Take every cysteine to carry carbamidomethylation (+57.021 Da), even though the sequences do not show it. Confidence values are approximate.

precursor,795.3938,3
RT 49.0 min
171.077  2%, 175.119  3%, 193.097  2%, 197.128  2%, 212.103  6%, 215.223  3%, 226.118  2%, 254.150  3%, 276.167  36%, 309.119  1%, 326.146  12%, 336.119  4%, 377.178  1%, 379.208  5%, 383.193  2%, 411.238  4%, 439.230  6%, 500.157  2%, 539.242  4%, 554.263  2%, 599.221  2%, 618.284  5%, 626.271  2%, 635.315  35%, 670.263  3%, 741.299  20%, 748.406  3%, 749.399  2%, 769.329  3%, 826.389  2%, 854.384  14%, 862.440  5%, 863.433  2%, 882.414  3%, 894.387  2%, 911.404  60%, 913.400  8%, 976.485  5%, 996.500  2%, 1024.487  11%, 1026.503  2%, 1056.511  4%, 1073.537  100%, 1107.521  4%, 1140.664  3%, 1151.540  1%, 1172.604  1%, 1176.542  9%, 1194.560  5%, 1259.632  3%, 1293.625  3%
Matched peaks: y1+ 175.119, y2+ 276.167, y5+ 635.315, y6+ 748.406, y7+ 862.440, y8+ 976.485, y9+ 1073.537, y10+ 1172.604, y11+ 1259.632, b3+ 379.208, b4+ 539.242, b5+ 626.271, b6+ 741.299, b7+ 854.384, b8+ 911.404, b9+ 1024.487, y5-NH3+ 618.284, y9-NH3+ 1056.511, b10-H2O+ 1107.521, b10-H2O++ 554.263, b11-H2O+ 1194.560, b12-H2O+ 1293.625, a7+ 826.389, a9+ 996.500, internal VP 197.128, internal PN 212.103, internal PNN 326.146, internal PNNI 439.230, internal HCSD 500.157
First choice: [Carbamyl]-VVHCSDLGLTSVPNNIPFDTR [90%]
Mods: carbamylation on the N-terminus
Bond coverage: 16 of 20
Observed mass: 2383.160 Da
Residues the ladder does not order: V1-H3, P17-D19

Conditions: Sample from Mus musculus. Experimental condition: strain: C57BL/6; material: knee joint cartilage; health: osteoarthritis (anterior cruciate ligament transection). Proteins were subjected to digestion with trypsin. Measured on Q Exactive HF.